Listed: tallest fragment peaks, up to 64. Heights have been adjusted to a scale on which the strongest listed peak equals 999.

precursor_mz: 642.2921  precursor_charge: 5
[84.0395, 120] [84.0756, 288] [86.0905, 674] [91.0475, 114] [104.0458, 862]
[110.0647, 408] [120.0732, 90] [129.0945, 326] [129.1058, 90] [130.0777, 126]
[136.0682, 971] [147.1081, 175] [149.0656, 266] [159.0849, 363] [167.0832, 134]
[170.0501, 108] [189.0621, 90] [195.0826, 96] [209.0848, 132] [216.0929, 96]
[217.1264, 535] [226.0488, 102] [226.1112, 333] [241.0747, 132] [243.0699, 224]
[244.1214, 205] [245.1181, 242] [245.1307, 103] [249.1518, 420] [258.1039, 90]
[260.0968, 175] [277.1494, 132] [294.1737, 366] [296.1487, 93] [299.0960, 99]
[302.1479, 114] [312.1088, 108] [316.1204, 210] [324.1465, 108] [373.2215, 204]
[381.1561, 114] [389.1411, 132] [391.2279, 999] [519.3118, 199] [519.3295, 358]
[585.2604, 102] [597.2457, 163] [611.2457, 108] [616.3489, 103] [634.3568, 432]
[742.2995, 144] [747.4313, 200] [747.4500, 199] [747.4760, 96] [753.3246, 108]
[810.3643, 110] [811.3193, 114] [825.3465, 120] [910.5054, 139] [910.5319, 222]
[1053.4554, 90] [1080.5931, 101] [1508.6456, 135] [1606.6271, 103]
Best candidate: MQEASNGKDTMT[Phospho]GHWEIMGLYIDKPFK 0.50; else MQEASNGKDT[Phospho]MTGHWEIMGLYIDKPFK 0.20; else MQEAS[Phospho]NGKDTMTGHWEIMGLYIDKPFK 0.20
These differ only in where the modification sits.
Protein's organism: Bacillus subtilis
Neutral mass: 3206.424 Da
Assignments for the leading candidate: 391.2279 (y3) | 634.3568 (y5) | 294.1737 (y2) | 519.3295 (y4) | 373.2215 (y3-18) | 747.4313 (y6) | 597.2457 (b11^2) | 910.5054 (y7) | 277.1494 (y2-17) | 389.1411 (b3) | 616.3489 (y5-18) | 1080.5931 (y9)

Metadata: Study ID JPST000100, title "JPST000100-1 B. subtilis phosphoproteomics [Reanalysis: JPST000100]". Species of origin: Bacillus subtilis. The sample: extract: phosphopeptide enrichment. Protease for the digest: trypsin. The data come from TripleTOF 5600.